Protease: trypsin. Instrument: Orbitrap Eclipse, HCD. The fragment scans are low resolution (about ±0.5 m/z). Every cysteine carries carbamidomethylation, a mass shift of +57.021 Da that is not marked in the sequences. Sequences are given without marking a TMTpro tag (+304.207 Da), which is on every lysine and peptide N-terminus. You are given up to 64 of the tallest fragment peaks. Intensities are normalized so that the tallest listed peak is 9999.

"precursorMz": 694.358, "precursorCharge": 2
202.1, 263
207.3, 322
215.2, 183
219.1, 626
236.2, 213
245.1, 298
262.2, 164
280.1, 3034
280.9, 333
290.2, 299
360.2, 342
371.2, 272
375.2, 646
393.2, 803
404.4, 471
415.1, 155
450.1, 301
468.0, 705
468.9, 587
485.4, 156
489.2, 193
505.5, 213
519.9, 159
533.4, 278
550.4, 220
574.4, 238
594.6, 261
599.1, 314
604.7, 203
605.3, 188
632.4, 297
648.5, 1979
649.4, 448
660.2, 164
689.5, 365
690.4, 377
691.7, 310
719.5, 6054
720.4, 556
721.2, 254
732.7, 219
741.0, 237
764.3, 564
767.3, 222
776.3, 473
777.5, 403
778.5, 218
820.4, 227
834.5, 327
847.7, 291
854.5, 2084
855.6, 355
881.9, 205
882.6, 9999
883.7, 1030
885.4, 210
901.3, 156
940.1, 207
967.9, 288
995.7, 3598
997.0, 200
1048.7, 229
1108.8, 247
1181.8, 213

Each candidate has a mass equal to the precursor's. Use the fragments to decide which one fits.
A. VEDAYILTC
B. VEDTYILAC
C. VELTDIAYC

It is A, VEDAYILTC. Looking at matched b and y ions, we get 10 for A, 4 for B and 3 for C.

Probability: 99%
Fragment annotation:
m/z 882.6: b5
m/z 719.5: b4
m/z 995.7: b6
m/z 280.1: y2
m/z 854.5: a5
m/z 648.5: b3
m/z 883.7: b5 M+1
m/z 393.2: y3
m/z 720.4: b4 M+1
m/z 404.4: b1
m/z 649.4: b3 M+1
m/z 533.4: b2
m/z 1108.8: b7
m/z 505.5: a2
m/z 262.2: y2-H2O